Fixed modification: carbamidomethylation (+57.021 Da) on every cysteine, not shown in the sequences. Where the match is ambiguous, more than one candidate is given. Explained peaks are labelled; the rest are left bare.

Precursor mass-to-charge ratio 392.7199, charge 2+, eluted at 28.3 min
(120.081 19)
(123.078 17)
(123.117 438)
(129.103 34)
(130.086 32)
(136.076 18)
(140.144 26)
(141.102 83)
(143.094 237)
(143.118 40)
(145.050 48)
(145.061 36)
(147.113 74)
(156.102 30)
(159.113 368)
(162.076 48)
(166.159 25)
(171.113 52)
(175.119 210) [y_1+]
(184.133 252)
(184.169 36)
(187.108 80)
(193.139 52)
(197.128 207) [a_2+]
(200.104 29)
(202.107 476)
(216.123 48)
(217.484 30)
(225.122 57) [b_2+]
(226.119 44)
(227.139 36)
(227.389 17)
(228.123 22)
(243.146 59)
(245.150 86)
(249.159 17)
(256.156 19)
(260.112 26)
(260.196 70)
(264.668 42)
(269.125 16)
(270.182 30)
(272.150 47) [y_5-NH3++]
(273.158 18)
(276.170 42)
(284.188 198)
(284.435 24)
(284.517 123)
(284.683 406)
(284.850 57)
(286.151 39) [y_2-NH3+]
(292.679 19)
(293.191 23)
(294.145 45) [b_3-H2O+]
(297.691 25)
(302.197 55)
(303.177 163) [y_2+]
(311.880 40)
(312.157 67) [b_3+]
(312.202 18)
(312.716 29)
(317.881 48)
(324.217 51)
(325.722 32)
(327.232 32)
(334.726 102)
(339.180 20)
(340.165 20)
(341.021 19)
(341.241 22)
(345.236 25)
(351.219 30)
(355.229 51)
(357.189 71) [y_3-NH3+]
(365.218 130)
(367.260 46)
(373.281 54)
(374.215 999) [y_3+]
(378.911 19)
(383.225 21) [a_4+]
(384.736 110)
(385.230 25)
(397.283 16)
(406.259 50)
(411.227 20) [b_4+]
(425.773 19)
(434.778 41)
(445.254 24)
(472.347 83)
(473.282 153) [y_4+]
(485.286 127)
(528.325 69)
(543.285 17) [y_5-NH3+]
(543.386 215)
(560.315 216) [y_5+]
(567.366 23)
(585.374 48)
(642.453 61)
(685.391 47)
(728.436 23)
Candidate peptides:
1) (-17.03)-QLSVAQR [0.99]
Formula: C33H57N11O11
Calculated monoisotopic mass: 783.4239 Da
Matched intensity: 28%
Backbone bonds with an ion: 5 of 6
Protein match: Bifunctional uridylyltransferase/uridylyl-removing enzyme (glnD, Q8X8Y6)
Position in protein: 292-298
Organism: Escherichia coli
Order not fixed by the main ion series: Q1-L2

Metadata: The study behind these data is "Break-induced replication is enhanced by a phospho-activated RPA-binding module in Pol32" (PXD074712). The study's record names Escherichia coli and Saccharomyces cerevisiae. Conditions of this sample: material: recombinant Trx-Pol32 RBM (aa 248-264) fusion protein expressed in E. coli; treatment: in vitro kinase reaction with TAP-tagged Cdc7. The digesting enzyme was trypsin. Tandem mass spectra were obtained on Orbitrap Exploris 480 by means of HCD fragmentation.